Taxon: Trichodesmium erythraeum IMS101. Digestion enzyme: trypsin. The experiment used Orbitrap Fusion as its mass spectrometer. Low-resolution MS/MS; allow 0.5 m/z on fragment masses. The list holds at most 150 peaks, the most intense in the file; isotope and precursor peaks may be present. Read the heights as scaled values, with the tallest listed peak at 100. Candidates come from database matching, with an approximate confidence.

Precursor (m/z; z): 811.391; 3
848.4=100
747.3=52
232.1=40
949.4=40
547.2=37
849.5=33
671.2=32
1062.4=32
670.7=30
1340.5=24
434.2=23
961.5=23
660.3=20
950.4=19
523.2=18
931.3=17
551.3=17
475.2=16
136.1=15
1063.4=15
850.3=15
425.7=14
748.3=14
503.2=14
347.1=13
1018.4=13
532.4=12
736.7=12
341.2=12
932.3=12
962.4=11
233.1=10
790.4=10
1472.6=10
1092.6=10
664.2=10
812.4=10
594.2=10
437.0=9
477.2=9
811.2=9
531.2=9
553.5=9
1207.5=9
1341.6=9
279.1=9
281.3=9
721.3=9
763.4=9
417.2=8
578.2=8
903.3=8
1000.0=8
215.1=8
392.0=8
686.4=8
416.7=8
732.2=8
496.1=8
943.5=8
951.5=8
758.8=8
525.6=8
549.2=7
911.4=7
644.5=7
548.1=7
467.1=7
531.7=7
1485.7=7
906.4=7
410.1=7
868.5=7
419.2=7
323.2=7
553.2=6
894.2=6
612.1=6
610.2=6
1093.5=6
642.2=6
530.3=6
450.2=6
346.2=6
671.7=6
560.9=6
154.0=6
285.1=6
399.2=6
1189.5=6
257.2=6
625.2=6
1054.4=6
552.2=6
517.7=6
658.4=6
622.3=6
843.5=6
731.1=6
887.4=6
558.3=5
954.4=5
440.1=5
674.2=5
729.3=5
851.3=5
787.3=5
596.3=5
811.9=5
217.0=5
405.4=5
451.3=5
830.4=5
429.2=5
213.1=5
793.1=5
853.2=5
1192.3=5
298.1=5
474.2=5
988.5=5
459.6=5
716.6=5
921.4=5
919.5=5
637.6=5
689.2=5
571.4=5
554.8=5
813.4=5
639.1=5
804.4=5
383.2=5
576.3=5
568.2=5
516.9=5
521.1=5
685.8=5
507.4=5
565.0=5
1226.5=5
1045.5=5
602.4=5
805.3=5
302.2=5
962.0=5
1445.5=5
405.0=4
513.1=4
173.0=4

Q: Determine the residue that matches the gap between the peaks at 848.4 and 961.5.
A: Spacing 113.1 -> leucine or isoleucine (L/I), residue mass 113.1.

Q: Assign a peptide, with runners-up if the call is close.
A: PAMNHPDSVIYDMITSILSDGR
Certainty: confident, 99%

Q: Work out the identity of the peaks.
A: 232.1 (y2), 347.1 (y3), 434.2 (y4), 547.2 (y5), 660.3 (y6), 747.3 (y7), 848.4 (y8), 961.5 (y9), 1092.6 (y10), 1207.5 (y11), 685.8 (y12^2), 551.3 (b5), 763.4 (b7), 425.7 (b8^2), 949.4 (b9), 475.2 (b9^2), 1062.4 (b10), 1340.5 (b12), 671.2 (b12^2), 736.7 (b13^2), 1000.0 (b18^2), 215.1 (y2-NH3), 729.3 (y7-H2O), 931.3 (b9-H2O), 136.1 (imm(Y)), 548.1 (y5 13C), 552.2 (b5 13C), 748.3 (y7 13C), 849.5 (y8 13C), 950.4 (b9 13C), 1063.4 (b10 13C), 1093.5 (y10 13C), 1341.6 (b12 13C)

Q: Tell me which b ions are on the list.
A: b5, b7, b8, b9, b10, b12, b13 and b18.

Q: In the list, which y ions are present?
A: y2, y3, y4, y5, y6, y7, y8, y9, y10, y11 and y12.

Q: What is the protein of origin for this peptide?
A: Peptidase M16-like (Tery_2773, Q110W8), residues 384 to 405.